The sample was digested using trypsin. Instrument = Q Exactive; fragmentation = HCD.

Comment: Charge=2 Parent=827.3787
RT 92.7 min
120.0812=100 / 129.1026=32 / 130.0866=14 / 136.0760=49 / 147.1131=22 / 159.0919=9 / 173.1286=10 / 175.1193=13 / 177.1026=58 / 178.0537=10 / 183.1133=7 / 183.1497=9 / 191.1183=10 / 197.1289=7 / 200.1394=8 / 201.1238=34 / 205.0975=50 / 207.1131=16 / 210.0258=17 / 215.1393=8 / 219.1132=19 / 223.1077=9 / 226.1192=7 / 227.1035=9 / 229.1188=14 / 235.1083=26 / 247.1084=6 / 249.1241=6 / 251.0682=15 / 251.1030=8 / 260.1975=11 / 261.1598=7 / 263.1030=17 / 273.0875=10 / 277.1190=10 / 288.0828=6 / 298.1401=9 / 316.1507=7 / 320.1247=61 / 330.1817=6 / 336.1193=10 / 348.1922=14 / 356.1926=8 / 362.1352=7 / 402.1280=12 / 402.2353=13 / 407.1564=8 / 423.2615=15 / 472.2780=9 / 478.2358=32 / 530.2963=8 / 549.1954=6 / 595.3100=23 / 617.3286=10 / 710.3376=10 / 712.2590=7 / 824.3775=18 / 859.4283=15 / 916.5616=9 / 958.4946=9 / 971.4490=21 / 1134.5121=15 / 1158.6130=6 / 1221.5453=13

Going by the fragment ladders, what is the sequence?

Precursor at m/z 827.3787 and 2+, hence neutral mass 1652.743 Da.

y ladder, read from the C-terminal end, beginning with water plus a proton (19.018):
y1 147.1131: +128.0953 = K
y2 260.1975: +113.0844 = L/I
y3 423.2615: +163.0640 = Y
y5 595.3100: +172.0485 = possibly D + G (order not shown)
y6 710.3376: +115.0276 = D
y7 824.3775: +114.0399 = N
y8 971.4490: +147.0715 = F
y9 1134.5121: +163.0631 = Y
y10 1221.5453: +87.0332 = S
Last y -> MH+ (whole peptide): 432.20 = a gap (residues unknown)

Starting from a proton (1.007), the b series reads from the N-terminus:
b2 205.0975: +204.0902 = possibly F + G (order not shown)
b3 320.1247: +115.0272 = D

The complement of y 1221.5453 lies 113.09 from b 320.1247: L/I

So far the sequence reads {204.0902}DLSYFND{172.0485}YLK, with masses in place of the unread parts. I and L are not distinguished.

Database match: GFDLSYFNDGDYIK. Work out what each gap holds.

204.0902 = GF (calculated 204.090)
172.0485 = GD (calculated 172.048)
Whole peptide: calculated 1652.736 Da, measured 1652.743.

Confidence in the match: confident
Ions assigned:
imm. F 120.0812
y1-H2O 129.1026
y1-NH3 130.0866
imm. Y 136.0760
y1 147.1131
internal LS-CO 173.1286
a2 177.1026
internal LS-H2O 183.1133
internal LS 201.1238
b2 205.0975
internal SY-CO 223.1077
internal DL 229.1188
internal FD-CO 235.1083
internal SY 251.1030
y2 260.1975
internal FD 263.1030
internal DGD 288.0828
internal DLS-H2O 298.1401
internal DLS 316.1507
b3 320.1247
internal GDY 336.1193
internal NDGD 402.1280
y3 423.2615
y5 595.3100
y6 710.3376
y7 824.3775
y8 971.4490
y9 1134.5121
y10 1221.5453